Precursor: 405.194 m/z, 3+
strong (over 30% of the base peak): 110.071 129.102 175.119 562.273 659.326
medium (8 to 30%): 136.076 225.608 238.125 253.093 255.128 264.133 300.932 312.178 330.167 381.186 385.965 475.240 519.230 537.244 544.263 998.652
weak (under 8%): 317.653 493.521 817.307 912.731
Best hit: HDKSSPSYHR 0.99
Modified residues: none | Elemental formula: C51H76N18O17 | Share of listed intensity explained: 78%
Matched peaks: 110.071 (imm. H), 136.076 (imm. Y), 175.119 (y1), 225.608 (b4-H2O++), 238.125 (y3++), 253.093 (b2), 312.178 (y2), 317.653 (b6-H2O++), 330.167 (y5++), 381.186 (b3), 475.240 (y3), 537.244 (b5-H2O), 544.263 (y4-H2O), 562.273 (y4), 659.326 (y5)

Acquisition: Alkaline extraction (pH 12.5), acid precipitation (pH 4.5), resolubilization at pH 7.2, 3 kDa ultrafiltration; DTT/IAA, S-trap trypsin digestion; nanoLC C18 100-min gradient, Orbitrap Exploris 480 DDA. Conditions of this sample: organism: Glycine max; material: soybean protein isolate; extract: alkaline extraction, acid precipitation, soluble at pH 7.2, ultrafiltration 3 kDa. The sample was digested using trypsin. Note that the data were acquired on Orbitrap Exploris 480 with HCD fragmentation.